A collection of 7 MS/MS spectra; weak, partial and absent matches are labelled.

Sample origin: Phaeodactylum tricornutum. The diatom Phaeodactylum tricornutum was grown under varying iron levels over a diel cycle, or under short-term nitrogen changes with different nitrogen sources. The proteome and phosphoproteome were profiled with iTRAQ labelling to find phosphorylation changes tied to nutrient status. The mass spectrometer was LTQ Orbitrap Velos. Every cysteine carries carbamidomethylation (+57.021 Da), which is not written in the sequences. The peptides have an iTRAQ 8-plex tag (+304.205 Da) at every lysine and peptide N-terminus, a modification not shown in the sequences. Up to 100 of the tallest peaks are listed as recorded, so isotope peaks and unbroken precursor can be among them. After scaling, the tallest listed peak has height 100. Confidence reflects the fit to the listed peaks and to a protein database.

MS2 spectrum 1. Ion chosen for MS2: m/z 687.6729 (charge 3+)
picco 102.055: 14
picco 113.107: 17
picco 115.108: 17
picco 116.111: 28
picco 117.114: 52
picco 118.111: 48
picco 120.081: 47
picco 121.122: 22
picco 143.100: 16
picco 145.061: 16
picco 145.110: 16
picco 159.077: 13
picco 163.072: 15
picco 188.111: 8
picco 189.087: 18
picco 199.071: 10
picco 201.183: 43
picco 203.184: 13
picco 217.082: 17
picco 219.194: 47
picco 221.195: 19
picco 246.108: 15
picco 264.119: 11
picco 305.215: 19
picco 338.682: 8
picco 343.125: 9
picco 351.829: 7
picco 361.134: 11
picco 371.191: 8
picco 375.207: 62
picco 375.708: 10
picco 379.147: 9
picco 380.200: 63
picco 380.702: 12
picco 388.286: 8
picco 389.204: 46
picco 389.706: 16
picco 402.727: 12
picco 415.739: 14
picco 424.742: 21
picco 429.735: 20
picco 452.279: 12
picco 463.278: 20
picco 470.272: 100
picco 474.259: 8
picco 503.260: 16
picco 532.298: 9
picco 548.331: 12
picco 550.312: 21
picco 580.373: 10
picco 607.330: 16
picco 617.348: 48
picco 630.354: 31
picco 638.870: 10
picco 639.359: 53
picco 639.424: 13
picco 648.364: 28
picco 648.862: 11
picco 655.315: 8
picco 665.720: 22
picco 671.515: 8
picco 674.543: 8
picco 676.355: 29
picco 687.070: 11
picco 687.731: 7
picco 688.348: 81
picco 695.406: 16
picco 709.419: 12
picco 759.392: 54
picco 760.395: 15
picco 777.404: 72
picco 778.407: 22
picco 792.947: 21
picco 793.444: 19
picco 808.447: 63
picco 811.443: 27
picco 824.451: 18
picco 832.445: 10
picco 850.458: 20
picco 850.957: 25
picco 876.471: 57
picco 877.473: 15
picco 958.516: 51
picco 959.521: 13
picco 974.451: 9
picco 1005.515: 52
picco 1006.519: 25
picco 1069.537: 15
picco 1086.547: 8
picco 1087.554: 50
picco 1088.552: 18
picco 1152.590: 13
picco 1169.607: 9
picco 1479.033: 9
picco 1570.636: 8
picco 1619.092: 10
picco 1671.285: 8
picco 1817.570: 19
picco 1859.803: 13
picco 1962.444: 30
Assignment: SASGS[+79.9663]TVEFKDTGS
Posterior probability: 0.95
Bonds covered: 9 of 13
Peak labels: 777.40 -> b6-H3PO4 | 876.47 -> b7-H3PO4 | 117.11 -> reporter | 1005.52 -> b8-H3PO4 | 958.52 -> y6 | 1087.55 -> y7 | 118.11 -> reporter | 676.36 -> b5-H3PO4 | 116.11 -> reporter | 811.44 -> y5 | 1006.52 -> b8-H3PO4 isotope | 850.96 -> b11-H3PO4++ isotope | 121.12 -> reporter | 778.41 -> b6-H3PO4 isotope | 792.95 -> b10-H3PO4++ | 550.31 -> b3 | 850.46 -> b11-H3PO4++ | 463.28 -> b2 | 793.44 -> b10-H3PO4++ isotope | 305.22 -> intact tag | 824.45 -> int. EFKD | 1088.55 -> y7 isotope | 115.11 -> reporter | 113.11 -> reporter | 607.33 -> b4 | 145.06 -> y2-H2O | 695.41 -> int. FKD | 1069.54 -> y7-H2O | 877.47 -> b7-H3PO4 isotope | 246.11 -> y3-H2O | 163.07 -> y2 | 102.06 -> imm E | 959.52 -> y6 isotope | 1152.59 -> b9-H3PO4 | 709.42 -> int. EFK | 361.13 -> y4-H2O | 264.12 -> y3 | 532.30 -> b3-H2O | 379.15 -> y4 | 974.45 -> b7 | 1169.61 -> y8-NH3

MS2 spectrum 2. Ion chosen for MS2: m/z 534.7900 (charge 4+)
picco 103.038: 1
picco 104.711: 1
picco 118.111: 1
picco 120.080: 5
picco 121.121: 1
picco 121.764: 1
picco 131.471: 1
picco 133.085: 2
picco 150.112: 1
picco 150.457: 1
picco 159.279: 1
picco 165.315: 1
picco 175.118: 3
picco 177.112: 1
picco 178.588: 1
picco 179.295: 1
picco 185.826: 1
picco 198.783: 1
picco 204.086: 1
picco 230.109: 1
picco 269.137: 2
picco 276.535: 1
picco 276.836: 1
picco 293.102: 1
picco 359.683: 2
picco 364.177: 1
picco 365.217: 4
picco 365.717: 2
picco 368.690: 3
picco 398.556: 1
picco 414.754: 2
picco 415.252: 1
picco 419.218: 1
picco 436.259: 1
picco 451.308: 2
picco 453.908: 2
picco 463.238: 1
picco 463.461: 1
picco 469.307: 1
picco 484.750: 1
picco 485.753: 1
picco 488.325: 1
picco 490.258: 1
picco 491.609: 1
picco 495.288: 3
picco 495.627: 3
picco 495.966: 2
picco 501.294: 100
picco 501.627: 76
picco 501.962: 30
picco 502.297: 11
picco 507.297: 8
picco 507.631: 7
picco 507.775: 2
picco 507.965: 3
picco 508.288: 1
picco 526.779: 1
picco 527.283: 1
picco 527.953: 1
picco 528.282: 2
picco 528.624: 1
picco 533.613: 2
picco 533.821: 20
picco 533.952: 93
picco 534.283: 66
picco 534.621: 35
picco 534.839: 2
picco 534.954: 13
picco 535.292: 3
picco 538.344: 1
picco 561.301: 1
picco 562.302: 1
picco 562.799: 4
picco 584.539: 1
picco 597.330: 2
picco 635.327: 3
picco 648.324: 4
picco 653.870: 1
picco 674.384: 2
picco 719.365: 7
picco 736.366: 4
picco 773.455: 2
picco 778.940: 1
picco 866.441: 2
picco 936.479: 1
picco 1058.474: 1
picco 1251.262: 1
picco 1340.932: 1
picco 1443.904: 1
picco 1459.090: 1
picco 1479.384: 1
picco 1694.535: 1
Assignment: no confident match

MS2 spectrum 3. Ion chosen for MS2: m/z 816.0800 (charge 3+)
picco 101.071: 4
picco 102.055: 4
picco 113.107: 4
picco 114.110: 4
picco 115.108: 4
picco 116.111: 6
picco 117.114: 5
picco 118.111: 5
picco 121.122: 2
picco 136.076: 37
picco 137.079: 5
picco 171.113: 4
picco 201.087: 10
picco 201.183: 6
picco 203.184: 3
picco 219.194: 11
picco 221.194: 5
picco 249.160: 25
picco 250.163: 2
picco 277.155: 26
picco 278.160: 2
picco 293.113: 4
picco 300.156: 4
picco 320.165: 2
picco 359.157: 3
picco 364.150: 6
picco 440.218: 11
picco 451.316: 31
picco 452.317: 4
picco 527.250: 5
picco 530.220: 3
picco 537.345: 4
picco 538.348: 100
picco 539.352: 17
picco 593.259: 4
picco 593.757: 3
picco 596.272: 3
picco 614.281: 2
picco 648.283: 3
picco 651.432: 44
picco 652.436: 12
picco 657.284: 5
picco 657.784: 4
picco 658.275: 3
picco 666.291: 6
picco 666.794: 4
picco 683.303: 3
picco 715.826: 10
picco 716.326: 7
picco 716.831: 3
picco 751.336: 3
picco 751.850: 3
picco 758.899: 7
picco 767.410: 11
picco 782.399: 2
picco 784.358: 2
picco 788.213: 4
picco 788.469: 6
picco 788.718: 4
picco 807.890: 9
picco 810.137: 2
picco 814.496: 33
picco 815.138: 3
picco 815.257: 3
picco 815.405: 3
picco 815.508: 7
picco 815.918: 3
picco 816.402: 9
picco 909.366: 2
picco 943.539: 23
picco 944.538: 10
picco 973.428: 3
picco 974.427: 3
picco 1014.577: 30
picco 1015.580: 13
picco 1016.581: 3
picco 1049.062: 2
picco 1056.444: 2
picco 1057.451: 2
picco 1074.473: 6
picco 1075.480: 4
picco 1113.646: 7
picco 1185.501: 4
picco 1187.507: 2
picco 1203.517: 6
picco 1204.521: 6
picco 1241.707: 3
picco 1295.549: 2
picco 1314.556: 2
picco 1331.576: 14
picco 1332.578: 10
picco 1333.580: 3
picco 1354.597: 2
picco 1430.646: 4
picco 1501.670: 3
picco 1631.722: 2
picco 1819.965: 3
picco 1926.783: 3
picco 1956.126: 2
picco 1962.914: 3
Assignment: unassigned

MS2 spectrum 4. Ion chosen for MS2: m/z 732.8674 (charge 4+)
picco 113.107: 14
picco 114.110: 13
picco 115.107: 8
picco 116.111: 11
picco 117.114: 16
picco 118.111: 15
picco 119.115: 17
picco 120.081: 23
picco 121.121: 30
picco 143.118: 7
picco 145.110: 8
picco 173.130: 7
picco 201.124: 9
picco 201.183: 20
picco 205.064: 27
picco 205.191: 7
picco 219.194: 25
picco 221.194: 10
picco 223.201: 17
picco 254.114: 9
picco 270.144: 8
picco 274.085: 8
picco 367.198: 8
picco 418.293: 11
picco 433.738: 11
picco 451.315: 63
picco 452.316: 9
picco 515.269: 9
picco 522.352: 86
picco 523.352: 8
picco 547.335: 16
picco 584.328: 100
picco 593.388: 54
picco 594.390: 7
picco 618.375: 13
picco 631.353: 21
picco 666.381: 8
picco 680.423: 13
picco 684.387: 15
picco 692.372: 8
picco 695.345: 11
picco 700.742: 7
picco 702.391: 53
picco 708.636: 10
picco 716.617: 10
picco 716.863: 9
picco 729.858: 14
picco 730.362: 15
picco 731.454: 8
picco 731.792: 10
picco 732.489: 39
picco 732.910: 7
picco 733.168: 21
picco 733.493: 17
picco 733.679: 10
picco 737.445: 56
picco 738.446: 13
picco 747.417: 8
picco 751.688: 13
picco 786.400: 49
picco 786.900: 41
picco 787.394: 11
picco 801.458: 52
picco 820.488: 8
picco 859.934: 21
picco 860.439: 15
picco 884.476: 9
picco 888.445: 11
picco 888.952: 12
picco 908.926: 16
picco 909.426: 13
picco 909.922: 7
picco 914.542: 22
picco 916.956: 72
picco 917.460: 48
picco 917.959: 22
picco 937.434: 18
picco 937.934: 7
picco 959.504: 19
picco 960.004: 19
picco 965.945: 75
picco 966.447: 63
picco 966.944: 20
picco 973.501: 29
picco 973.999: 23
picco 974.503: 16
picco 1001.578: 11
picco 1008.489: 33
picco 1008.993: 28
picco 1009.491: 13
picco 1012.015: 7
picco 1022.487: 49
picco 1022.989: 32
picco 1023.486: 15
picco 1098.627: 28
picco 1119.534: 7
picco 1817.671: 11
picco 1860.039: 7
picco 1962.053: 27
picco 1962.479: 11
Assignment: LEAEGEADRNS[+79.9663]LFGGIM[+15.9949]GSAAK at M+1
Posterior probability: 0.99
Bonds covered: 15 of 21
Peak labels: 522.35 -> y2 | 965.95 -> b15++ | 916.96 -> b15-H3PO4++ | 451.32 -> y1 | 966.45 -> b15++ isotope | 737.45 -> y5 | 593.39 -> y3 | 1022.49 -> b16++ | 917.46 -> b15-H3PO4++ isotope | 1022.99 -> b16++ isotope | 121.12 -> reporter | 973.50 -> b16-H3PO4++ | 205.06 -> int. M[+15.9949]G | 974.00 -> b16-H3PO4++ isotope | 917.96 -> b15-H3PO4++ 2nd isotope | 859.93 -> b13-H3PO4++ | 966.94 -> b15++ 2nd isotope | 937.43 -> b14++ | 119.12 -> reporter | 908.93 -> b13++ | 117.11 -> reporter | 547.34 -> b2 | 974.50 -> b16-H3PO4++ 2nd isotope | 118.11 -> reporter | 730.36 -> b11-H3PO4++ isotope | 1023.49 -> b16++ 2nd isotope | 860.44 -> b13-H3PO4++ isotope | 729.86 -> b11-H3PO4++ | 113.11 -> reporter | 738.45 -> y5 isotope | 618.38 -> b3 | 909.43 -> b13++ isotope | 114.11 -> reporter | 680.42 -> y4 | 888.95 -> b14-H3PO4++ isotope | 116.11 -> reporter | 695.35 -> b10++ | 888.45 -> b14-H3PO4++ | 418.29 -> b1 | 433.74 -> y6-H2O++ | 716.62 -> p-CH4SO++++ | 716.86 -> p-CH4SO++++ isotope | 452.32 -> y1 isotope | 884.48 -> y6 | 115.11 -> reporter | 523.35 -> y2 isotope | 747.42 -> b4 | 820.49 -> y6-CH4SO | 937.93 -> b14++ isotope | 594.39 -> y3 isotope | 1119.53 -> b8 | 909.92 -> b13++ 2nd isotope

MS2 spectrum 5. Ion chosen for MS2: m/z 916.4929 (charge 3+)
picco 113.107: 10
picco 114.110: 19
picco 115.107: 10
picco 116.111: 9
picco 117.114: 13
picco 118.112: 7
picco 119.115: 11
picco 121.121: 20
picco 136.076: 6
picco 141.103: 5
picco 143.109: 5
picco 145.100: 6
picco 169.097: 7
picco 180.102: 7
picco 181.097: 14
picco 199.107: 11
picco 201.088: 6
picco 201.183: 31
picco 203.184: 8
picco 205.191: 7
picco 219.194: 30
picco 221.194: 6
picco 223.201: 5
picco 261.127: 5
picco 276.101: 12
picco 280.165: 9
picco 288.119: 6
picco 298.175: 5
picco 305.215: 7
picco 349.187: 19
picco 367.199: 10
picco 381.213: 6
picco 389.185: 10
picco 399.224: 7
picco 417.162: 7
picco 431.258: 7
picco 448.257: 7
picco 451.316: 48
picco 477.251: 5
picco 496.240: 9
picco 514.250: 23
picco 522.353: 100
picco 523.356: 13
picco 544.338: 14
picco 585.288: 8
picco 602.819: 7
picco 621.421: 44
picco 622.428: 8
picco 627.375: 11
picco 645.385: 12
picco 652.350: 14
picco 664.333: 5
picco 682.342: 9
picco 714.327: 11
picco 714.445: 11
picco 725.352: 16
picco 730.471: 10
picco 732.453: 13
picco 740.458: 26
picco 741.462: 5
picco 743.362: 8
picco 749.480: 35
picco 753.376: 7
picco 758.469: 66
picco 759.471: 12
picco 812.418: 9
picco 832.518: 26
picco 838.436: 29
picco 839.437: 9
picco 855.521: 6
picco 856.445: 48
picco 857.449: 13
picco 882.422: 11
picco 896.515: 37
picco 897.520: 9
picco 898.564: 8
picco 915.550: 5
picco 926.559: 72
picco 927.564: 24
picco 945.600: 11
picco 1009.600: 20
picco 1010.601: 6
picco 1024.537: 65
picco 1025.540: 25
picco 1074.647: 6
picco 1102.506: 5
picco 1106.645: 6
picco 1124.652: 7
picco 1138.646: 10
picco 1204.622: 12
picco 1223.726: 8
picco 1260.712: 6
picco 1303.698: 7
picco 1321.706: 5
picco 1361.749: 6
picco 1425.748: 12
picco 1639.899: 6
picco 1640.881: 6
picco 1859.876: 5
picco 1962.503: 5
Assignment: not identified

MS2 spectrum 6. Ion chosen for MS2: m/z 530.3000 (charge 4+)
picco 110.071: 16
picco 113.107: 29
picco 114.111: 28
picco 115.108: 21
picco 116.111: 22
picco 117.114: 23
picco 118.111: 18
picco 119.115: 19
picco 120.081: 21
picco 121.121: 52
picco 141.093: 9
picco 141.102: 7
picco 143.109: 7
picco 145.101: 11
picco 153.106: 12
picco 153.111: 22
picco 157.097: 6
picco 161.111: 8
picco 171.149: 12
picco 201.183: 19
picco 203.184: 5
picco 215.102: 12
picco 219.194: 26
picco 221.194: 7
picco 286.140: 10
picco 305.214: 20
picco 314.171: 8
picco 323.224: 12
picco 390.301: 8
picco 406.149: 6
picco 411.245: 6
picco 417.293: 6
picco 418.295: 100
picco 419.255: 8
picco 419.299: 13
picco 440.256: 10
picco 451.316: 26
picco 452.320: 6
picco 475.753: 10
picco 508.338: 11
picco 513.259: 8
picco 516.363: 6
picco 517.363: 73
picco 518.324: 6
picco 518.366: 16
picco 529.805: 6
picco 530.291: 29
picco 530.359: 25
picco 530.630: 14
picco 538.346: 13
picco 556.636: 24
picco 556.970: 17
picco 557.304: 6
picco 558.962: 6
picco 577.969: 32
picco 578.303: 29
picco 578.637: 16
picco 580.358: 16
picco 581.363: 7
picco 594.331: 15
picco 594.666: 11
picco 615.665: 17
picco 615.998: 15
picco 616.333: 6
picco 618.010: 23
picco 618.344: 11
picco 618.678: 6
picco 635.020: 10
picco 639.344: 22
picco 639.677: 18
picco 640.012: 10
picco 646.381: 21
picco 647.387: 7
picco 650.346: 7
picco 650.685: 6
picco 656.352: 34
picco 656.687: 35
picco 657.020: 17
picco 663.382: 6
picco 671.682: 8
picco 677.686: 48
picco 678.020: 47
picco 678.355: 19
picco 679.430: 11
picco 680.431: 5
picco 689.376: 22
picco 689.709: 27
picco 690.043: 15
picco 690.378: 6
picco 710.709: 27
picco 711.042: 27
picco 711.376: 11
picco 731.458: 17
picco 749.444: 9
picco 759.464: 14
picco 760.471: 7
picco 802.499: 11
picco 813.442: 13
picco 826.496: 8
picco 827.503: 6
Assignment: unknown

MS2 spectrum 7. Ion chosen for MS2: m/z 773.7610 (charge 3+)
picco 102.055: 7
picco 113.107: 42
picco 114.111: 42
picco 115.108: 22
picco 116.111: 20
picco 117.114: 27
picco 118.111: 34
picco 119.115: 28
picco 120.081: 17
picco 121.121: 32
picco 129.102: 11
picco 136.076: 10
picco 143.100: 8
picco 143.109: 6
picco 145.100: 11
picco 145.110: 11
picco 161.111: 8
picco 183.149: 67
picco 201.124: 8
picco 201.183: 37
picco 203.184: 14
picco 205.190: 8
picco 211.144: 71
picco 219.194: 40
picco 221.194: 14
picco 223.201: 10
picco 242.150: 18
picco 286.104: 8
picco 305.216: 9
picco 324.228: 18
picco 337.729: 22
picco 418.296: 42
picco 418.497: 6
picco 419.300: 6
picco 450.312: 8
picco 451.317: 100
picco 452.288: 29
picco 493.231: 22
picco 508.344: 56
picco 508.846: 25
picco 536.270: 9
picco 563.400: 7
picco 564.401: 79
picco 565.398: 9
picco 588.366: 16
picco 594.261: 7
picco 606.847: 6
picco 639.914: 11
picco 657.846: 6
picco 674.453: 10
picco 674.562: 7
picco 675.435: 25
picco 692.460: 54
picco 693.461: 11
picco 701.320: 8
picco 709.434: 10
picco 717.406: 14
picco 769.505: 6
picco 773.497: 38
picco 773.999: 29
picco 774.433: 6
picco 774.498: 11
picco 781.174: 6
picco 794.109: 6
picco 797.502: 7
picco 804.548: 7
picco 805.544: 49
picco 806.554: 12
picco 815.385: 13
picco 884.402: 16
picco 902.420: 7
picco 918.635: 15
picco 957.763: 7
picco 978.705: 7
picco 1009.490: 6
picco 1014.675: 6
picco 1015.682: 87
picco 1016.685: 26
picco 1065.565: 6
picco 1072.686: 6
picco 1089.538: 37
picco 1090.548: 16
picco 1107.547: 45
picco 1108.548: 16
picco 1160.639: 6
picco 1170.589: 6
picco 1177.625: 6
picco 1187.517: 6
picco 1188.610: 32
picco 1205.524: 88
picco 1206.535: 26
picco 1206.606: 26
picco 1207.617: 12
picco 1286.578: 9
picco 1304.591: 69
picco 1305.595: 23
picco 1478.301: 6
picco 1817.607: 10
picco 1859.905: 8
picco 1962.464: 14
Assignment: LS[+79.9663]TESTSDVPLLQIK
Posterior probability: 0.55
Close rivals: LST[+79.9663]ESTSDVPLLQIK (prob. 0.40)
Peak labels (best match): 451.32 -> y1 | 1205.52 -> b8 | 1015.68 -> y6 | 564.40 -> y2 | 211.14 -> int. PL | 1304.59 -> b9 | 183.15 -> int. PL-CO | 508.34 -> y6++ | 692.46 -> y3 | 805.54 -> y4 | 1107.55 -> b8-H3PO4 | 114.11 -> reporter | 113.11 -> reporter | 418.30 -> b1 | 118.11 -> reporter | 121.12 -> reporter | 452.29 -> int. PLLQ | 119.12 -> reporter | 117.11 -> reporter | 1016.69 -> y6 isotope | 1206.54 -> b8 isotope | 1206.61 -> b9-H3PO4 | 508.85 -> y6++ isotope | 675.44 -> y3-NH3 | 1305.60 -> b9 isotope | 115.11 -> reporter | 116.11 -> reporter | 324.23 -> int. PLL | 242.15 -> int. LQ | 884.40 -> b5-H2O | 1108.55 -> b8-H3PO4 isotope | 588.37 -> b3-H3PO4 | 918.64 -> y5 | 717.41 -> b4-H3PO4 | 815.39 -> b4 | 1207.62 -> b9-H3PO4 isotope | 806.55 -> y4 isotope | 693.46 -> y3 isotope | 709.43 -> y10++ | 674.45 -> y3-H2O | 1286.58 -> b9-H2O | 565.40 -> y2 isotope | 305.22 -> intact tag | 102.06 -> imm E | 902.42 -> b5 | 1187.52 -> b8-H2O | 419.30 -> b1 isotope